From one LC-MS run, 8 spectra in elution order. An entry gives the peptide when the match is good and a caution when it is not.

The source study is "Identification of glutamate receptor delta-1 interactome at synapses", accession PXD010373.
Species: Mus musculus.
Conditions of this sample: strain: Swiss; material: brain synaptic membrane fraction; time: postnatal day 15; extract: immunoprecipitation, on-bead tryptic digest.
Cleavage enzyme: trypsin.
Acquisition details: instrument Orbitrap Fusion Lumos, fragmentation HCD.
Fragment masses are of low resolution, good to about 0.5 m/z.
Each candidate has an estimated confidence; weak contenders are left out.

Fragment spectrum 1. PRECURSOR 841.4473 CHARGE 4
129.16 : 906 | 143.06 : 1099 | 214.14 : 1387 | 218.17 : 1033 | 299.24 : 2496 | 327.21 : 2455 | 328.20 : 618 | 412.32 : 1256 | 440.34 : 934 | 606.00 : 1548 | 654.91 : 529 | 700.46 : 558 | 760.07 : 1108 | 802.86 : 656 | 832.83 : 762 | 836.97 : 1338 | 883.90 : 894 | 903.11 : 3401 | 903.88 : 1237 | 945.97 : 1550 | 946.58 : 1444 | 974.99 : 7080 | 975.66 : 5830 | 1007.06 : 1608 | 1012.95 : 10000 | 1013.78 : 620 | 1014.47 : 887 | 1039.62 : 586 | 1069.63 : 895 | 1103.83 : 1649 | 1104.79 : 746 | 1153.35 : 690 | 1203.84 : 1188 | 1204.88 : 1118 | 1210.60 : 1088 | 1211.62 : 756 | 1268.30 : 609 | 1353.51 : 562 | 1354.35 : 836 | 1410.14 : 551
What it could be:
1. GVGIISEGNETVEDIAARLNIPVSQVNPRDAK via the M+1 peak	55%
2. GVGIISEGNETVEDIAARLN[Deamidated]IPVSQVNPRDAK	20%
3. GVGIISEGN[Deamidated]ETVEDIAARLNIPVSQVNPRDAK	10%
Protein: Sodium/potassium-transporting ATPase subunit alpha-3 (Atp1a3, Q6PIC6)
Assigned peaks for the first candidate:
129.16 : 906 <a2 or y1-H2O> | 143.06 : 1099 <n/a> | 214.14 : 1387 <b3> | 218.17 : 1033 <y2> | 299.24 : 2496 <a4> | 327.21 : 2455 <b4> | 328.20 : 618 <n/a> | 412.32 : 1256 <a5> | 440.34 : 934 <b5> | 606.00 : 1548 <y11^2> | 654.91 : 529 <y18^3> | 700.46 : 558 <y6> | 760.07 : 1108 <n/a> | 802.86 : 656 <y22^3> | 832.83 : 762 <n/a> | 836.97 : 1338 <parent-H2O^4> | 883.90 : 894 <y24^3> | 903.11 : 3401 <y25^3> | 903.88 : 1237 <n/a> | 945.97 : 1550 <y26^3> | 946.58 : 1444 <n/a> | 974.99 : 7080 <y27^3> | 975.66 : 5830 <n/a> | 1007.06 : 1608 <n/a> | 1012.95 : 10000 <y28^3> | 1013.78 : 620 <n/a> | 1014.47 : 887 <y9> | 1039.62 : 586 <n/a> | 1069.63 : 895 <y30^3> | 1103.83 : 1649 <y20^2> | 1104.79 : 746 <n/a> | 1153.35 : 690 <y21^2> | 1203.84 : 1188 <y22^2> | 1204.88 : 1118 <n/a> | 1210.60 : 1088 <y11> | 1211.62 : 756 <y11 13C> | 1268.30 : 609 <y23^2> | 1353.51 : 562 <n/a> | 1354.35 : 836 <n/a> | 1410.14 : 551 <n/a>

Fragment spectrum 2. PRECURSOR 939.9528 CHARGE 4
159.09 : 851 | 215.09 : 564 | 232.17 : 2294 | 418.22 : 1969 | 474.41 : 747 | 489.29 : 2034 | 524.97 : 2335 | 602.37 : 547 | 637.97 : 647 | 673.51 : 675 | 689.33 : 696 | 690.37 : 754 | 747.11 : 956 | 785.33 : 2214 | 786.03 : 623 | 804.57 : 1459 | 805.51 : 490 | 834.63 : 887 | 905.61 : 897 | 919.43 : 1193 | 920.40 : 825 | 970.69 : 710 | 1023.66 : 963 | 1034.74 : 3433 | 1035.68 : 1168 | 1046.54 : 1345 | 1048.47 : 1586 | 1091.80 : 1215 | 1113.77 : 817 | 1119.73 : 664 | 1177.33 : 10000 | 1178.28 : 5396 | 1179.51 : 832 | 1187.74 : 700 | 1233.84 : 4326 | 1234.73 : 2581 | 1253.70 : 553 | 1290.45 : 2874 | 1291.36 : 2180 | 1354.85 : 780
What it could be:
1. RRPHSLSITPEAFDSDEELGDILEEDDSLAWGR via the M+1 peak	99%
Modifications: none; Chemical formula: C161H247N45O59; Monoisotopic mass: 3754.7711 Da; Bond coverage: 16 of 32; Protein: Protein bassoon (Bsn, O88737); Order not fixed by the main ion series: R1-S7, T9-E11, F13-D16, L19-G20, L23-E24, G32-R33
Assigned peaks:
159.09 : 851 <W immonium> | 215.09 : 564 <y2-NH3> | 232.17 : 2294 <y2> | 418.22 : 1969 <y3> | 474.41 : 747 <b8^2> | 489.29 : 2034 <y4> | 524.97 : 2335 <b9^2 or y9^2> | 602.37 : 547 <y5> | 637.97 : 647 <b11^2> | 673.51 : 675 <b12^2> | 689.33 : 696 <y6> | 690.37 : 754 <b18^3> | 747.11 : 956 <b13^2 or b20^3> | 785.33 : 2214 <b21^3> | 786.03 : 623 <n/a> | 804.57 : 1459 <y7 or b14^2> | 805.51 : 490 <n/a> | 834.63 : 887 <b7> | 905.61 : 897 <b16^2> | 919.43 : 1193 <y8> | 920.40 : 825 <y8 13C> | 970.69 : 710 <n/a> | 1023.66 : 963 <n/a> | 1034.74 : 3433 <b18^2> | 1035.68 : 1168 <n/a> | 1046.54 : 1345 <n/a> | 1048.47 : 1586 <y9> | 1091.80 : 1215 <n/a> | 1113.77 : 817 <b30^3> | 1119.73 : 664 <b20^2> | 1177.33 : 10000 <b21^2 or y10> | 1178.28 : 5396 <n/a> | 1179.51 : 832 <n/a> | 1187.74 : 700 <n/a> | 1233.84 : 4326 <b22^2> | 1234.73 : 2581 <n/a> | 1253.70 : 553 <n/a> | 1290.45 : 2874 <y11 or b23^2> | 1291.36 : 2180 <n/a> | 1354.85 : 780 <n/a>

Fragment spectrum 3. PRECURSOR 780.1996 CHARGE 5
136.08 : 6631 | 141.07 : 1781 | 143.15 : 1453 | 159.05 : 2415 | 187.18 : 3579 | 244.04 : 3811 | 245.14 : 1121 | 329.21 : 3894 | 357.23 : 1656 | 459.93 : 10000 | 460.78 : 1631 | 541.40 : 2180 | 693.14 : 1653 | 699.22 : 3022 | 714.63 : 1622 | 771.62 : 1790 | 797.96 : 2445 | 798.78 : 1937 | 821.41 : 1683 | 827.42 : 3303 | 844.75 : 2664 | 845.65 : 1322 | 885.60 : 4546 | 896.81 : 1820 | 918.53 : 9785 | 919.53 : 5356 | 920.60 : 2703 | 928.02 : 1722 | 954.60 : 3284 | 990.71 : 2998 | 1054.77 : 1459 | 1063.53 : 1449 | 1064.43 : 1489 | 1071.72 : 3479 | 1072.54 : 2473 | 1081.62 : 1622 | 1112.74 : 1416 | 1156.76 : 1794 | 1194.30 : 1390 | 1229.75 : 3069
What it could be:
1. GEGLYADPYGLLHEGRLSLAAAAGDPFAYPGAGGLYKR via the M+3 peak	90%
Modifications: none; Chemical formula: C178H265N47O52; Monoisotopic mass: 3892.9537 Da; Bond coverage: 6 of 37; Protein: SRC kinase signaling inhibitor 1 (Srcin1, A0A571BG39); Order not fixed by the main ion series: G1-E2, Y5-A28, G31-R38
Assigned peaks:
136.08 : 6631 <Y immonium> | 141.07 : 1781 <n/a> | 143.15 : 1453 <n/a> | 159.05 : 2415 <a2> | 187.18 : 3579 <b2> | 244.04 : 3811 <b3> | 245.14 : 1121 <n/a> | 329.21 : 3894 <n/a> | 357.23 : 1656 <b4> | 459.93 : 10000 <y9^2> | 460.78 : 1631 <n/a> | 541.40 : 2180 <y10^2> | 693.14 : 1653 <n/a> | 699.22 : 3022 <y13^2 or b20-H2O^3> | 714.63 : 1622 <n/a> | 771.62 : 1790 <n/a> | 797.96 : 2445 <n/a> | 798.78 : 1937 <n/a> | 821.41 : 1683 <y8> | 827.42 : 3303 <n/a> | 844.75 : 2664 <n/a> | 845.65 : 1322 <n/a> | 885.60 : 4546 <n/a> | 896.81 : 1820 <n/a> | 918.53 : 9785 <y9> | 919.53 : 5356 <y9 13C> | 920.60 : 2703 <n/a> | 928.02 : 1722 <n/a> | 954.60 : 3284 <n/a> | 990.71 : 2998 <n/a> | 1054.77 : 1459 <n/a> | 1063.53 : 1449 <y10-H2O or y31^3> | 1064.43 : 1489 <y10-NH3> | 1071.72 : 3479 <n/a> | 1072.54 : 2473 <n/a> | 1081.62 : 1622 <y10> | 1112.74 : 1416 <n/a> | 1156.76 : 1794 <n/a> | 1194.30 : 1390 <n/a> | 1229.75 : 3069 <n/a>

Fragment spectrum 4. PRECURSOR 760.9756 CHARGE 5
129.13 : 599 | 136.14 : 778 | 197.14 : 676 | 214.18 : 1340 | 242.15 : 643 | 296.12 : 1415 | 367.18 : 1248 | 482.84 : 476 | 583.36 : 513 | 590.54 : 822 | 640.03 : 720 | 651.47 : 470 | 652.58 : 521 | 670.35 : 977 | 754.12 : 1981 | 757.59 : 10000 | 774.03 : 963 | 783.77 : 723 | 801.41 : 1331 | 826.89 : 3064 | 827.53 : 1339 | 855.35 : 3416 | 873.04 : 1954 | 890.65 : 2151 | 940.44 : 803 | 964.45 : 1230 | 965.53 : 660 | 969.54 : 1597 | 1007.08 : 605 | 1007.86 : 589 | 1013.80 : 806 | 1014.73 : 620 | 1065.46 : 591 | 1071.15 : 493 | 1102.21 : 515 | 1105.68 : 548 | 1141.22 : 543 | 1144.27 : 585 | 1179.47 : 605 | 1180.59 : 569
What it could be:
1. QLAALGDILSKYEEDRSAPMDFAVNTYMSHTGIR via the M+1 peak	90%
Modifications: none; Chemical formula: C165H259N45O54S2; Monoisotopic mass: 3798.8345 Da; Bond coverage: 10 of 33; Protein: Rho guanine nucleotide exchange factor 11 (Arhgef11, Q68FM7); Order not fixed by the main ion series: Q1-L2, A3-I8, S10-A23, H30-R34
Assigned peaks:
129.13 : 599 <n/a> | 136.14 : 778 <Y immonium> | 197.14 : 676 <n/a> | 214.18 : 1340 <a2> | 242.15 : 643 <b2> | 296.12 : 1415 <b3-NH3> | 367.18 : 1248 <b4-NH3> | 482.84 : 476 <y8^2> | 583.36 : 513 <y5> | 590.54 : 822 <y10^2> | 640.03 : 720 <y11^2> | 651.47 : 470 <b7-H2O> | 652.58 : 521 <n/a> | 670.35 : 977 <y6> | 754.12 : 1981 <n/a> | 757.59 : 10000 <n/a> | 774.03 : 963 <n/a> | 783.77 : 723 <n/a> | 801.41 : 1331 <y7> | 826.89 : 3064 <n/a> | 827.53 : 1339 <n/a> | 855.35 : 3416 <n/a> | 873.04 : 1954 <n/a> | 890.65 : 2151 <n/a> | 940.44 : 803 <y24^3 or b26-H2O^3> | 964.45 : 1230 <y8> | 965.53 : 660 <n/a> | 969.54 : 1597 <y25^3> | 1007.08 : 605 <y26^3> | 1007.86 : 589 <n/a> | 1013.80 : 806 <n/a> | 1014.73 : 620 <n/a> | 1065.46 : 591 <y9> | 1071.15 : 493 <n/a> | 1102.21 : 515 <n/a> | 1105.68 : 548 <n/a> | 1141.22 : 543 <n/a> | 1144.27 : 585 <n/a> | 1179.47 : 605 <y10> | 1180.59 : 569 <y10 13C>

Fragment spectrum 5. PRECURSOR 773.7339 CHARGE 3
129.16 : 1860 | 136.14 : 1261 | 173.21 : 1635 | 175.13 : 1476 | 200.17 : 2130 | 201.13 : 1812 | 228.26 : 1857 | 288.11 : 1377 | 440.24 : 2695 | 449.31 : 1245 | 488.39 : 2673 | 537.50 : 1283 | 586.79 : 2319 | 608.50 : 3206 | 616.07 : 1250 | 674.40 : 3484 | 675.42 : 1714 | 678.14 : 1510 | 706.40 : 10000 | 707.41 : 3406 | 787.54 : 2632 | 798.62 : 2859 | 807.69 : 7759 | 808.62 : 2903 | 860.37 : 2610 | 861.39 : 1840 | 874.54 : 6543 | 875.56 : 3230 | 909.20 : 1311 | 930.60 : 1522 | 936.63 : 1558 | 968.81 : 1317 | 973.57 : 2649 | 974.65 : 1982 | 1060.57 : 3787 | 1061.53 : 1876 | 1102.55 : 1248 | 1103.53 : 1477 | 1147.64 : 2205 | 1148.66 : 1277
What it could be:
1. RTS[Phospho]LPAPGPNTSSVSLWSILR	70%
2. RT[Phospho]SLPAPGPNTSSVSLWSILR	25%
The doubt is over which residue is modified.
Assigned peaks for the first candidate:
129.16 : 1860 <a1> | 136.14 : 1261 <n/a> | 173.21 : 1635 <n/a> | 175.13 : 1476 <y1> | 200.17 : 2130 <n/a> | 201.13 : 1812 <n/a> | 228.26 : 1857 <n/a> | 288.11 : 1377 <y2> | 440.24 : 2695 <b4-H3PO4> | 449.31 : 1245 <n/a> | 488.39 : 2673 <y4> | 537.50 : 1283 <n/a> | 586.79 : 2319 <b11^2> | 608.50 : 3206 <b6-H3PO4> | 616.07 : 1250 <y11-H2O^2> | 674.40 : 3484 <y5> | 675.42 : 1714 <y5 13C> | 678.14 : 1510 <n/a> | 706.40 : 10000 <b6> | 707.41 : 3406 <b6 13C> | 787.54 : 2632 <y6> | 798.62 : 2859 <y15-H2O^2> | 807.69 : 7759 <y15^2> | 808.62 : 2903 <n/a> | 860.37 : 2610 <b8> | 861.39 : 1840 <b8 13C> | 874.54 : 6543 <y7> | 875.56 : 3230 <y7 13C> | 909.20 : 1311 <n/a> | 930.60 : 1522 <n/a> | 936.63 : 1558 <n/a> | 968.81 : 1317 <n/a> | 973.57 : 2649 <y8> | 974.65 : 1982 <y8 13C> | 1060.57 : 3787 <y9> | 1061.53 : 1876 <y9 13C> | 1102.55 : 1248 <n/a> | 1103.53 : 1477 <n/a> | 1147.64 : 2205 <y10> | 1148.66 : 1277 <y10 13C>

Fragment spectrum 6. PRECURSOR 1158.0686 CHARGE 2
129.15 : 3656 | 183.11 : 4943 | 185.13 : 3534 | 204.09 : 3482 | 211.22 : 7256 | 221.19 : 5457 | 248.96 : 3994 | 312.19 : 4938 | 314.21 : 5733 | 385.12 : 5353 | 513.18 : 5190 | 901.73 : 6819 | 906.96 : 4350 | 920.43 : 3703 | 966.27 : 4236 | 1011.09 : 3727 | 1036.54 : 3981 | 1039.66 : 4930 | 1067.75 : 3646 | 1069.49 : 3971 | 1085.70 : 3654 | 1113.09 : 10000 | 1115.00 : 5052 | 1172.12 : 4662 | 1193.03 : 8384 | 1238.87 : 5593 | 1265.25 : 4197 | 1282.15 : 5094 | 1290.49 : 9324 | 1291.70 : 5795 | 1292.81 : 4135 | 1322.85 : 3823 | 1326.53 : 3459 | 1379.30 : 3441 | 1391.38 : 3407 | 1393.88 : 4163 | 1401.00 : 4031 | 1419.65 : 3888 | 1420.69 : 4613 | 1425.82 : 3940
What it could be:
1. AIEAQPWVEPGYWESWPIR via the M+1 peak	70%
Assigned peaks:
129.15 : 3656 <n/a> | 183.11 : 4943 <n/a> | 185.13 : 3534 <b2> | 204.09 : 3482 <n/a> | 211.22 : 7256 <n/a> | 221.19 : 5457 <n/a> | 248.96 : 3994 <n/a> | 312.19 : 4938 <n/a> | 314.21 : 5733 <b3> | 385.12 : 5353 <y3 or b4> | 513.18 : 5190 <b5> | 901.73 : 6819 <y14^2> | 906.96 : 4350 <n/a> | 920.43 : 3703 <n/a> | 966.27 : 4236 <n/a> | 1011.09 : 3727 <n/a> | 1036.54 : 3981 <n/a> | 1039.66 : 4930 <n/a> | 1067.75 : 3646 <n/a> | 1069.49 : 3971 <n/a> | 1085.70 : 3654 <n/a> | 1113.09 : 10000 <n/a> | 1115.00 : 5052 <n/a> | 1172.12 : 4662 <n/a> | 1193.03 : 8384 <n/a> | 1238.87 : 5593 <n/a> | 1265.25 : 4197 <n/a> | 1282.15 : 5094 <n/a> | 1290.49 : 9324 <y10> | 1291.70 : 5795 <n/a> | 1292.81 : 4135 <n/a> | 1322.85 : 3823 <n/a> | 1326.53 : 3459 <n/a> | 1379.30 : 3441 <n/a> | 1391.38 : 3407 <n/a> | 1393.88 : 4163 <n/a> | 1401.00 : 4031 <n/a> | 1419.65 : 3888 <y11> | 1420.69 : 4613 <n/a> | 1425.82 : 3940 <n/a>

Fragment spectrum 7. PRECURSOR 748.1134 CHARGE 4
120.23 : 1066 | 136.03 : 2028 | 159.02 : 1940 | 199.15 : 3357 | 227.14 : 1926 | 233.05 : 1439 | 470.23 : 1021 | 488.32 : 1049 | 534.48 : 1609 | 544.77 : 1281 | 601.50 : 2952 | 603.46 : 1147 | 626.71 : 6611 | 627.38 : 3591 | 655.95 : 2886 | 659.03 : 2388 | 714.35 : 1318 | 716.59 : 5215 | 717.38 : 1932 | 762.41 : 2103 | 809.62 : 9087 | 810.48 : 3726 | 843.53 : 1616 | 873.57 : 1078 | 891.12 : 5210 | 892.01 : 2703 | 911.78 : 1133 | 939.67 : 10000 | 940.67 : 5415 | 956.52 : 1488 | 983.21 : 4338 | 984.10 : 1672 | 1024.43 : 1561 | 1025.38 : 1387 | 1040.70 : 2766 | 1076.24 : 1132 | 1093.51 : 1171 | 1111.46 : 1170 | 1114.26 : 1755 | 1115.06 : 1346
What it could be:
1. ILAGDYEFDSPYWDDISQAAKDLVTR via the M+1 peak	99%
Modifications: none; Chemical formula: C135H198N32O45; Monoisotopic mass: 2987.4189 Da; Bond coverage: 15 of 25; Protein: CaM kinase-like vesicle-associated protein (Camkv, Q3UHL1); Order not fixed by the main ion series: A3-D5, Y6-E7, S17-Q18, A19-K21, L23-R26
Assigned peaks:
120.23 : 1066 <F immonium> | 136.03 : 2028 <Y immonium> | 159.02 : 1940 <W immonium> | 199.15 : 3357 <a2> | 227.14 : 1926 <b2> | 233.05 : 1439 <n/a> | 470.23 : 1021 <b5> | 488.32 : 1049 <y4> | 534.48 : 1609 <n/a> | 544.77 : 1281 <y10^2> | 601.50 : 2952 <y11^2> | 603.46 : 1147 <y5> | 626.71 : 6611 <y16^3> | 627.38 : 3591 <n/a> | 655.95 : 2886 <y17^3> | 659.03 : 2388 <y12^2> | 714.35 : 1318 <y6-NH3> | 716.59 : 5215 <y13^2> | 717.38 : 1932 <n/a> | 762.41 : 2103 <b7> | 809.62 : 9087 <y14^2> | 810.48 : 3726 <n/a> | 843.53 : 1616 <n/a> | 873.57 : 1078 <y8> | 891.12 : 5210 <y15^2> | 892.01 : 2703 <n/a> | 911.78 : 1133 <n/a> | 939.67 : 10000 <y16^2> | 940.67 : 5415 <n/a> | 956.52 : 1488 <n/a> | 983.21 : 4338 <y17^2> | 984.10 : 1672 <n/a> | 1024.43 : 1561 <b9> | 1025.38 : 1387 <n/a> | 1040.70 : 2766 <y18^2> | 1076.24 : 1132 <n/a> | 1093.51 : 1171 <b10-H2O> | 1111.46 : 1170 <b10> | 1114.26 : 1755 <y19^2> | 1115.06 : 1346 <n/a>

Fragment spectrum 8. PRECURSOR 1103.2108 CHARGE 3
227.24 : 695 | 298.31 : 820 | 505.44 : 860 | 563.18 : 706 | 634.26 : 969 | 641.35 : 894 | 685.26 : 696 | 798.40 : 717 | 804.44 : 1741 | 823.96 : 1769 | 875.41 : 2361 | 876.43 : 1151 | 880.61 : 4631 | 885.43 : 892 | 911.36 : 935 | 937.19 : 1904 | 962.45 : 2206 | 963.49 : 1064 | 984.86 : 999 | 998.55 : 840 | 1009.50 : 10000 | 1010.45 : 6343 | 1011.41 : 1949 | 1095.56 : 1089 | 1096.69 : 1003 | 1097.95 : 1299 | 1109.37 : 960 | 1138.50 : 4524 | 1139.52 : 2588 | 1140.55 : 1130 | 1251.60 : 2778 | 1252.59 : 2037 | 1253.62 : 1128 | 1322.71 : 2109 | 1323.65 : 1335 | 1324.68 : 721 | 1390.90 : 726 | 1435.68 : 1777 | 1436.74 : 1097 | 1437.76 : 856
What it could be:
1. EAAYQAGLASPENSEQLIIALEPEAASIYCR	90%
Modifications: none; Chemical formula: C144H227N37O50S; Monoisotopic mass: 3306.6078 Da; Error: +0.8 ppm; Bond coverage: 13 of 30; Protein: Heat shock 70 kDa protein 12A (Hspa12a, Q8K0U4); Order not fixed by the main ion series: E1-Q5, G7-L8, P11-Q16, P23-A26, S27-R31
Assigned peaks:
227.24 : 695 <n/a> | 298.31 : 820 <n/a> | 505.44 : 860 <y9^2> | 563.18 : 706 <b5> | 634.26 : 969 <b6> | 641.35 : 894 <y5> | 685.26 : 696 <n/a> | 798.40 : 717 <n/a> | 804.44 : 1741 <b8> | 823.96 : 1769 <b16^2> | 875.41 : 2361 <b9> | 876.43 : 1151 <b9 13C> | 880.61 : 4631 <b17^2> | 885.43 : 892 <n/a> | 911.36 : 935 <n/a> | 937.19 : 1904 <b18^2> | 962.45 : 2206 <b10> | 963.49 : 1064 <b10 13C> | 984.86 : 999 <n/a> | 998.55 : 840 <n/a> | 1009.50 : 10000 <y9> | 1010.45 : 6343 <y9 13C> | 1011.41 : 1949 <n/a> | 1095.56 : 1089 <n/a> | 1096.69 : 1003 <n/a> | 1097.95 : 1299 <n/a> | 1109.37 : 960 <n/a> | 1138.50 : 4524 <y10> | 1139.52 : 2588 <y10 13C> | 1140.55 : 1130 <n/a> | 1251.60 : 2778 <y11> | 1252.59 : 2037 <n/a> | 1253.62 : 1128 <n/a> | 1322.71 : 2109 <y12> | 1323.65 : 1335 <y12 13C> | 1324.68 : 721 <n/a> | 1390.90 : 726 <n/a> | 1435.68 : 1777 <y13> | 1436.74 : 1097 <y13 13C> | 1437.76 : 856 <n/a>